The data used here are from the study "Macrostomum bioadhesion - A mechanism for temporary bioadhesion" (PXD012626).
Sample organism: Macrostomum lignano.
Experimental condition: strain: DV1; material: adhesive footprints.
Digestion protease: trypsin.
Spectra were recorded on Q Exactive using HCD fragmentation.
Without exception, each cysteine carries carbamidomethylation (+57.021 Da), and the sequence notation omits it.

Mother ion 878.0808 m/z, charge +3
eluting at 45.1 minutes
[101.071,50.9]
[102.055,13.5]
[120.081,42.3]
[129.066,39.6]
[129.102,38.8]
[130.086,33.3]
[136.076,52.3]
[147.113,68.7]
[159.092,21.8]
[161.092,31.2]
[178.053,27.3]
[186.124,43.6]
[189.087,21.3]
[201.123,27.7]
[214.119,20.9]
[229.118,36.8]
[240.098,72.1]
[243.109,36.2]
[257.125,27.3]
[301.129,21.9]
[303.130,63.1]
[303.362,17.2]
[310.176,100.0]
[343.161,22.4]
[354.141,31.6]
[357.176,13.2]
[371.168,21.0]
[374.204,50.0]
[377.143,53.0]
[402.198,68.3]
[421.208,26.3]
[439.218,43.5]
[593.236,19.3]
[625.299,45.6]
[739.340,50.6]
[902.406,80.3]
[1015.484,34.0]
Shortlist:
  TSNVFNDIVEQQNQLYNWEYK	secure, 99%
PTMs: none
Molecular formula: C118H170N30O39
Calculated monoisotopic mass: 2631.2241 Da
Error: -1.4 ppm
Share of listed intensity explained: 87%
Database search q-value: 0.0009
Fragment matches: 101.071 immonium Q, 102.055 immonium E, 120.081 immonium F, 129.102 y1-H2O, 130.086 y1-NH3, 136.076 immonium Y, 147.113 y1, 159.092 immonium W, 161.092 a2, 186.124 int. NV-CO, 189.087 b2, 201.123 int. DI-CO, 214.119 int. NV, 229.118 int. DI, 243.109 int. QN, 257.125 int. QQ, 301.129 int. NW, 303.130 b3, 310.176 y2, 343.161 int. NDI, 357.176 int. VEQ, 371.168 int. QQN, 374.204 a4, 377.143 int. FND, 402.198 b4, 421.208 y3-H2O, 439.218 y3, 593.236 int. YNWE, 625.299 y4, 739.340 y5, 902.406 y6, 1015.484 y7